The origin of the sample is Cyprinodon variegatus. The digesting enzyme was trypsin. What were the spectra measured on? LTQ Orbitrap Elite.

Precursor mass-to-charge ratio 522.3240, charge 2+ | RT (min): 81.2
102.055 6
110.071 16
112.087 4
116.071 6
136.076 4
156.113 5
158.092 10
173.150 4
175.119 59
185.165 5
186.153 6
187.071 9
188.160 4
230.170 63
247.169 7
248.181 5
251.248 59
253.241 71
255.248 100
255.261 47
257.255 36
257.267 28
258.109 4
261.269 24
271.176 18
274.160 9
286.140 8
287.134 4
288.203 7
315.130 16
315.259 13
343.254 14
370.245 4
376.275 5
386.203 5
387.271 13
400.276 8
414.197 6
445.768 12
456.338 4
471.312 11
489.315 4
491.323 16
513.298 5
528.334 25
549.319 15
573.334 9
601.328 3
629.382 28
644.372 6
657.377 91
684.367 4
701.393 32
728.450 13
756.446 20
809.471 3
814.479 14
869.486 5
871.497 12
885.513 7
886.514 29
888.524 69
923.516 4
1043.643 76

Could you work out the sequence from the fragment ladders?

Precursor m/z = 522.3240, charge = 2+, neutral mass = 1042.633 Da.

y ions in order from the C-terminus, measured from water plus a proton (19.018):
y1 175.119: +156.101 = R
y2 288.203: +113.084 = L/I
y3 387.271: +99.068 = V
y 573.334: +186.063 = a gap that fits W, or A + D, or E + G (order open)
y 644.372: +71.038 = A
y 701.393: +57.021 = G
Last y ion to MH+: 342.25 = L/I with the terminal +229.16

b series, read from the N-terminus, starting from a proton (1.007):
b1 343.254: +342.247 = L/I with the terminal +229.16
b2 400.276: +57.022 = G
b3 471.312: +71.036 = A
b4 528.334: +57.022 = G
b5 657.377: +129.043 = E
b6 756.446: +99.069 = V
Whole peptide (MH+, less water) minus the last b ion: 269.18 = a gap that fits L/I + R (order open)

This spectrum was matched to [TMT6plex]-LGAGEVIR, which has a computed mass of 1042.634 Da. The steps do not tell L from I, so the letters chosen there are not shown by the ladders.

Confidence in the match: 0.99
Labelled peaks:
657.377 b(5)+
1043.643 precursor+
230.170 intact tag
175.119 y(1)+
701.393 y(7)+
629.382 a(5)+
528.334 b(4)+
756.446 b(6)+
271.176 y(2)-NH3+
315.130 int. GAGE
343.254 b(1)+
728.450 a(6)+
387.271 y(3)+
315.259 a(1)+
471.312 b(3)+
158.092 y(1)-NH3+
573.334 y(5)+
400.276 b(2)+
286.140 int. GEV
288.203 y(2)+
102.055 immonium E
644.372 y(6)+
370.245 y(3)-NH3+
258.109 int. AGE
684.367 y(7)-NH3+
112.087 immonium R-NH3